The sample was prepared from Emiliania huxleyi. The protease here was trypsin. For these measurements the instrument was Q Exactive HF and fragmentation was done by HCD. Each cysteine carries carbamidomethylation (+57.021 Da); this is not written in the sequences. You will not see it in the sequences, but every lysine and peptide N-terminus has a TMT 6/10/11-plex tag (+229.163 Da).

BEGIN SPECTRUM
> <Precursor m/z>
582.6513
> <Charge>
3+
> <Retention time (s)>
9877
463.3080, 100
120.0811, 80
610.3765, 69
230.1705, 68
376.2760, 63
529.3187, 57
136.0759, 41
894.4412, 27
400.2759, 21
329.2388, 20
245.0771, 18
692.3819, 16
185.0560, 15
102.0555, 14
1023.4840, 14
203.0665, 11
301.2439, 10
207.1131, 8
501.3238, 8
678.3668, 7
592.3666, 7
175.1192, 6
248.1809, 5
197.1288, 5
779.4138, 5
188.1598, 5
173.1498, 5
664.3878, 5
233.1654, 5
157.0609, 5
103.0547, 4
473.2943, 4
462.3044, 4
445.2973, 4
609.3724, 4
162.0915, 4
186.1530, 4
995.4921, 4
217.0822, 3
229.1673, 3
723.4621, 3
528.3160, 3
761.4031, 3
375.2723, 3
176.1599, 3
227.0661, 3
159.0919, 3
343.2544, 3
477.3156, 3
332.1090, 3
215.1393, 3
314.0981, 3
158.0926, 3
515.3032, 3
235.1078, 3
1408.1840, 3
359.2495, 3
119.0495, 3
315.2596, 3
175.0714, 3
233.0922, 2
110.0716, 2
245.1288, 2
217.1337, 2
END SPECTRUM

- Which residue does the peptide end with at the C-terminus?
  Lysine, i.e. K.

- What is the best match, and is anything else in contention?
  VAEYSDEIFSK [0.99]

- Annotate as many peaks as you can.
  * 463.31 = y2
* 120.08 = immonium F
* 610.38 = y3
* 230.17 = whole tag
* 376.28 = y1
* 529.32 = b3
* 136.08 = immonium Y
* 894.44 = b6
* 400.28 = b2
* 329.24 = b1
* 245.08 = int. DE
* 692.38 = b4
* 185.06 = int. SD-18
* 102.06 = immonium E
* 1023.48 = b7
* 203.07 = int. SD
* 301.24 = a1
* 207.11 = int. FS-28
* 501.32 = a3
* 592.37 = y3-18
* 779.41 = b5
* 664.39 = a4
* 445.30 = y2-18
* 995.49 = a7
* 217.08 = int. DE-28
* 723.46 = y4
* 761.40 = b5-18
* 227.07 = int. DE-18
* 332.11 = int. SDE
* 314.10 = int. SDE-18
* 235.11 = int. FS
* 359.25 = y1-17
* 175.07 = int. SD-28

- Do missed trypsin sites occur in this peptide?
  Zero missed sites.

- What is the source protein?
  ferredoxin--NADP(+) reductase (EHUX00137_LOCUS39465, A0A7S3TJW8), residues 306 to 316 (not unique: other genes encoding it, 3).